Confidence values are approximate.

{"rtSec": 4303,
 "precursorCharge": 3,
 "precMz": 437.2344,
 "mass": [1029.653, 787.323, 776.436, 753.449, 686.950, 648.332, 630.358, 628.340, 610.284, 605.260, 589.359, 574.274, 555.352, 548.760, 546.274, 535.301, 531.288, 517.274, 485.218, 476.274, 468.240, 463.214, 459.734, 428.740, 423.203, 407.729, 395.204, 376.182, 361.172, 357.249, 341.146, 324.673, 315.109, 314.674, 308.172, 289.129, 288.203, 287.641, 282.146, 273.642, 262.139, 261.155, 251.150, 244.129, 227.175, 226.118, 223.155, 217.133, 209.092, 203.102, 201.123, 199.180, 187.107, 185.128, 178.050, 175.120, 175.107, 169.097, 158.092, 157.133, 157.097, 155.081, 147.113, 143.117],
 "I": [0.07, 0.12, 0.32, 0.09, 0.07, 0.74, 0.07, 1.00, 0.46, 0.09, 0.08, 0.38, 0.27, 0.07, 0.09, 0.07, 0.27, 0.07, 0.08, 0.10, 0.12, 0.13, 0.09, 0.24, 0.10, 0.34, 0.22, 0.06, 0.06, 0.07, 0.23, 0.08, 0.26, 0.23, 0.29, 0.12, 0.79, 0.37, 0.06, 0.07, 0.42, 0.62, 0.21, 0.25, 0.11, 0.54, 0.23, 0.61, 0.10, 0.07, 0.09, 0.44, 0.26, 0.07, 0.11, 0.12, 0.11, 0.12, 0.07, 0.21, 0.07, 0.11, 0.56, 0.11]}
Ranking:
  HLADHFLTIDK - almost certain
Formula: C60H92N16O17; Calculated monoisotopic mass: 1308.6826 Da; Matched intensity: 20%; Bonds covered: 7 of 10; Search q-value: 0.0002; Source protein: DNA ligase (ligA, Q6MRL9); Position in protein: 547-557; Order not fixed by the main ion series: H1-L2, A3-H5
Ion assignments: 147.113 [y1 +K], 262.139 [y2 +D], 476.274 [y4 +TI], 589.359 [y5 +L], 251.150 [b2 +HL], 574.274 [b5 +ADH], 287.641 [b5++], 361.172 [b6++ +F], 468.240 [b8++ +LT], 244.129 [y2-H2O], 223.155 [a2]

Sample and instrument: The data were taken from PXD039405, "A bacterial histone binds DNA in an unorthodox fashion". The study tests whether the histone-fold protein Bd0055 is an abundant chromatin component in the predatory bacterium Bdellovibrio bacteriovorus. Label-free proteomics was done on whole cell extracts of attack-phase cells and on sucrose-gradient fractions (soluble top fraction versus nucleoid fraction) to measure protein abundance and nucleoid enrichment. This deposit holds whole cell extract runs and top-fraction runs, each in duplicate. Sample conditions: organism: Bdellovibrio bacteriovorus; material: cells; extract: whole cell extract; method: Q Exactive, HCD, 120 min gradient. enzyme=trypsin. Fragmentation | HCD.